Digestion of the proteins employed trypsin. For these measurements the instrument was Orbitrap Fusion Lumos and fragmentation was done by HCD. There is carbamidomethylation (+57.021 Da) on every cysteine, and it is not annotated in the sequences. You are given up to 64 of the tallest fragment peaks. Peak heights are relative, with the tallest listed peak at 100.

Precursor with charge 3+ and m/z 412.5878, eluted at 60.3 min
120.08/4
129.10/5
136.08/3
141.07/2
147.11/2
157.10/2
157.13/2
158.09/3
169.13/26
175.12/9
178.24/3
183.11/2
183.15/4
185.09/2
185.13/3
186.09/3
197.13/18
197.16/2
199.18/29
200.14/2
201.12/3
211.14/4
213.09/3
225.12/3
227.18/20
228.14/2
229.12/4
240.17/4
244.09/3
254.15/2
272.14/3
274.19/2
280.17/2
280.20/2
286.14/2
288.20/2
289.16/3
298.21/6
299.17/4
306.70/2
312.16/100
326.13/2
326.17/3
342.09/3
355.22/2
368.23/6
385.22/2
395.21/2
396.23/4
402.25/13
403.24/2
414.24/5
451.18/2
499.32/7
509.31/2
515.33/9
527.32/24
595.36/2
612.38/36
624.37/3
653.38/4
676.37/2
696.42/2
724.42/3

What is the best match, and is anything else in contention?
KLGDLPPILNR
Est. probability: 99%
Competing matches: nothing close

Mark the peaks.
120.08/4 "n/a"
129.10/5 "n/a"
136.08/3 "n/a"
141.07/2 "n/a"
147.11/2 "n/a"
157.10/2 "n/a"
157.13/2 "n/a"
158.09/3 "y1-NH3"
169.13/26 "n/a"
175.12/9 "y1"
178.24/3 "n/a"
183.11/2 "n/a"
183.15/4 "n/a"
185.09/2 "n/a"
185.13/3 "n/a"
186.09/3 "n/a"
197.13/18 "n/a"
197.16/2 "n/a"
199.18/29 "n/a"
200.14/2 "n/a"
201.12/3 "n/a"
211.14/4 "n/a"
213.09/3 "n/a"
225.12/3 "n/a"
227.18/20 "n/a"
228.14/2 "n/a"
229.12/4 "n/a"
240.17/4 "n/a"
244.09/3 "n/a"
254.15/2 "n/a"
272.14/3 "y2-NH3"
274.19/2 "n/a"
280.17/2 "n/a"
280.20/2 "n/a"
286.14/2 "internal-LGD"
288.20/2 "n/a"
289.16/3 "y2"
298.21/6 "n/a"
299.17/4 "n/a"
306.70/2 "y5++"
312.16/100 "n/a"
326.13/2 "n/a"
326.17/3 "internal-DLP"
342.09/3 "n/a"
355.22/2 "y6++"
368.23/6 "n/a"
385.22/2 "y3-NH3"
395.21/2 "n/a"
396.23/4 "b4-H2O"
402.25/13 "y3"
403.24/2 "n/a"
414.24/5 "b4"
451.18/2 "n/a"
499.32/7 "a5"
509.31/2 "b5-H2O"
515.33/9 "y4"
527.32/24 "b5"
595.36/2 "y5-NH3"
612.38/36 "y5"
624.37/3 "b6"
653.38/4 "n/a"
676.37/2 "n/a"
696.42/2 "n/a"
724.42/3 "n/a"